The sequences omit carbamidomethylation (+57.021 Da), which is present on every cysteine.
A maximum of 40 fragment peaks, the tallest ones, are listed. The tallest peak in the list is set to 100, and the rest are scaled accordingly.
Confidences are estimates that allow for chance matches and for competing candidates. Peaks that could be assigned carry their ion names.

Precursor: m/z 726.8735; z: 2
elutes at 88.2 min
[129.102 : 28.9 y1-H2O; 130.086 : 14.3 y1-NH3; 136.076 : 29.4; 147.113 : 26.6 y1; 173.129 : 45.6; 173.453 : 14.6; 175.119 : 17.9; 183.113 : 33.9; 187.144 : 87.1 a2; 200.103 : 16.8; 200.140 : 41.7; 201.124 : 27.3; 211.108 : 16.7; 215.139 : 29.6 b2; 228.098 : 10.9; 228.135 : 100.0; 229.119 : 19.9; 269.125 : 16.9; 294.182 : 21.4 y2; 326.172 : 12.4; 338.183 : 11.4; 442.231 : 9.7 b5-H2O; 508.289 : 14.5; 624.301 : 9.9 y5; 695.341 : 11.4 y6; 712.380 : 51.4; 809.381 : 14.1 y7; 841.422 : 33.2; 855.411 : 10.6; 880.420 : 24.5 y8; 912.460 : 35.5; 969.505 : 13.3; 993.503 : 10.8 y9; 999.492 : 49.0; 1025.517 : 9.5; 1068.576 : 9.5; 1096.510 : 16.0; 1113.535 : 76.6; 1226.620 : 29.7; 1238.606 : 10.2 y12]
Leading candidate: TLSSAIANATNN(deam)FK, probability 70%; else TLSSAIANATN(deam)NFK, probability 25%
Source protein: Large ribosomal subunit protein uL22 (rplV, Q8RIG0)
Position in protein: 50-63

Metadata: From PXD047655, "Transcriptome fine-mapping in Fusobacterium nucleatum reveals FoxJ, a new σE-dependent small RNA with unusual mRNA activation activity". The biological source of the sample is Fusobacterium nucleatum subsp. nucleatum ATCC 23726. The sample: strain: ATCC 23726; material: cells; genome: NZ_CP028109.1. Digest: trypsin. Tandem mass spectra were obtained on Orbitrap Fusion by means of HCD fragmentation.